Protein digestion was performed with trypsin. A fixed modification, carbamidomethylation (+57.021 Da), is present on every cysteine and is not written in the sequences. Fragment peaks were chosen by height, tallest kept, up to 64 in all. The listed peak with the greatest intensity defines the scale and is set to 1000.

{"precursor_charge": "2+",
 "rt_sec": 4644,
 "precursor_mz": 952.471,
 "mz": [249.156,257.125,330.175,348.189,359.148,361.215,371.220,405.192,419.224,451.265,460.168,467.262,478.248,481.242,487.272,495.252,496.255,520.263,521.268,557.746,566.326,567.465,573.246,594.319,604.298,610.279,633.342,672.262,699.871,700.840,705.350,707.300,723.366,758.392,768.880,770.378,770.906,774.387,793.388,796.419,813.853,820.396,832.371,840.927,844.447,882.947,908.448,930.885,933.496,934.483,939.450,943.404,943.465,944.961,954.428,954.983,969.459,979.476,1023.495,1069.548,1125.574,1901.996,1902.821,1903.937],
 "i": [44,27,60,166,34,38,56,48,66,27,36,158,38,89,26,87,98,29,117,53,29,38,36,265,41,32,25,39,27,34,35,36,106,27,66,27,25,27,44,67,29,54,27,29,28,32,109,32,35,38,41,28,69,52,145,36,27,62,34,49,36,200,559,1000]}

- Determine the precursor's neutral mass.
  The value is 1902.927 Da, the product of (m/z − 1.00728) and 2.

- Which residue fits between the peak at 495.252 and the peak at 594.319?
  Gap 99.067: valine (V), residue mass 99.068.

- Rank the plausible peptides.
  #1 LSFFVENAAEYLTTGNK	very high

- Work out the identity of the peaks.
    1903.937 prec
  594.319 b5
  348.189 b3
  467.262 a4
  908.448 b8
  723.366 b6
  481.242 internal SFFV
  495.252 b4
  943.465 prec-H2O++
  796.419 y7
  419.224 y4
  979.476 b9
  330.175 b3-H2O
  820.396 b7-NH3
  705.350 y13++
  520.263 y5
  566.326 a5
  257.125 internal NAA
  770.378 y14-NH3++
  633.342 y6

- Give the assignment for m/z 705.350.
  The annotation at m/z 705.350 is y13++, which stands for the last 13 residues (VENAAEYLTTGNK), charge 2+.

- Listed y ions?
  y4, y5, y6, y7 and y13.

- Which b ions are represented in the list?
  b3, b4, b5, b6, b8 and b9.